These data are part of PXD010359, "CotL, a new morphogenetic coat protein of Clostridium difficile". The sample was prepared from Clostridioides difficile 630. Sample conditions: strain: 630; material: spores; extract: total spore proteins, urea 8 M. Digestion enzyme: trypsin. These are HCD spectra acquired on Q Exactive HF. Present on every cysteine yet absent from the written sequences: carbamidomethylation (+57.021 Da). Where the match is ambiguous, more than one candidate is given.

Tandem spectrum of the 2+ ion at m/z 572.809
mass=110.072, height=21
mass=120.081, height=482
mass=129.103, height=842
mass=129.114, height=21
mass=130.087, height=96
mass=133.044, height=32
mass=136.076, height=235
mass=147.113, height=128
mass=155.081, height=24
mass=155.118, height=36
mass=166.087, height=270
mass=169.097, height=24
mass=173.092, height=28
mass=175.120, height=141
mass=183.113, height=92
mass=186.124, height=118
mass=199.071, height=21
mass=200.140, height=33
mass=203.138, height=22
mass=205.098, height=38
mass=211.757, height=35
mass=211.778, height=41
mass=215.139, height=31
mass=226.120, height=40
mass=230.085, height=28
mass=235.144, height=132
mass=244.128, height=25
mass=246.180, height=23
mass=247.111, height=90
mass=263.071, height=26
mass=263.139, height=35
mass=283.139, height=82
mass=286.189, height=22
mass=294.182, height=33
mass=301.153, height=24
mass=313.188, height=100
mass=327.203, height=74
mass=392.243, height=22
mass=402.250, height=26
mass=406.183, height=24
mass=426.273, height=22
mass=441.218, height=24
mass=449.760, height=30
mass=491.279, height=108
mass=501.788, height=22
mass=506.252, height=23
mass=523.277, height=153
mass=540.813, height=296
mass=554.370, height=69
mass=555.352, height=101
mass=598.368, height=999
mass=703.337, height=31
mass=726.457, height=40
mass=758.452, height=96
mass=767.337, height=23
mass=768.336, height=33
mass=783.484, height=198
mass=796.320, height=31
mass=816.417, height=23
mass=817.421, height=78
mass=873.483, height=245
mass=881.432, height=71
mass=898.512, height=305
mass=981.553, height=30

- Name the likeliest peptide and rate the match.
  VM(ox)DGKPVNIR, probability 99%

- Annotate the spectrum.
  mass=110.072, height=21 [none]
mass=120.081, height=482 [none]
mass=129.103, height=842 [none]
mass=129.114, height=21 [R immonium]
mass=130.087, height=96 [none]
mass=133.044, height=32 [none]
mass=136.076, height=235 [none]
mass=147.113, height=128 [none]
mass=155.081, height=24 [none]
mass=155.118, height=36 [none]
mass=166.087, height=270 [none]
mass=169.097, height=24 [none]
mass=173.092, height=28 [none]
mass=175.120, height=141 [y(1)+]
mass=183.113, height=92 [b(2)-CH4SO+]
mass=186.124, height=118 [none]
mass=199.071, height=21 [none]
mass=200.140, height=33 [none]
mass=203.138, height=22 [none]
mass=205.098, height=38 [none]
mass=211.757, height=35 [none]
mass=211.778, height=41 [none]
mass=215.139, height=31 [none]
mass=226.120, height=40 [none]
mass=230.085, height=28 [none]
mass=235.144, height=132 [none]
mass=244.128, height=25 [none]
mass=246.180, height=23 [none]
mass=247.111, height=90 [b(2)+]
mass=263.071, height=26 [none]
mass=263.139, height=35 [none]
mass=283.139, height=82 [none]
mass=286.189, height=22 [none]
mass=294.182, height=33 [none]
mass=301.153, height=24 [int(DGK)]
mass=313.188, height=100 [none]
mass=327.203, height=74 [int(VNI)]
mass=392.243, height=22 [y(7)++]
mass=402.250, height=26 [y(3)+]
mass=406.183, height=24 [none]
mass=426.273, height=22 [none]
mass=441.218, height=24 [none]
mass=449.760, height=30 [y(8)++]
mass=491.279, height=108 [y(9)-CH4SO++]
mass=501.788, height=22 [none]
mass=506.252, height=23 [none]
mass=523.277, height=153 [y(9)++]
mass=540.813, height=296 [precursor-CH4SO++]
mass=554.370, height=69 [none]
mass=555.352, height=101 [none]
mass=598.368, height=999 [y(5)+]
mass=703.337, height=31 [none]
mass=726.457, height=40 [y(6)+]
mass=758.452, height=96 [none]
mass=767.337, height=23 [none]
mass=768.336, height=33 [none]
mass=783.484, height=198 [y(7)+]
mass=796.320, height=31 [none]
mass=816.417, height=23 [none]
mass=817.421, height=78 [none]
mass=873.483, height=245 [none]
mass=881.432, height=71 [none]
mass=898.512, height=305 [y(8)+]
mass=981.553, height=30 [y(9)-CH4SO+]

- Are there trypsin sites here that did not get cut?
  The peptide contains none.

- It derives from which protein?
  Pyruvate, phosphate dikinase (ppdK, Q181Z4), residues 609 to 618.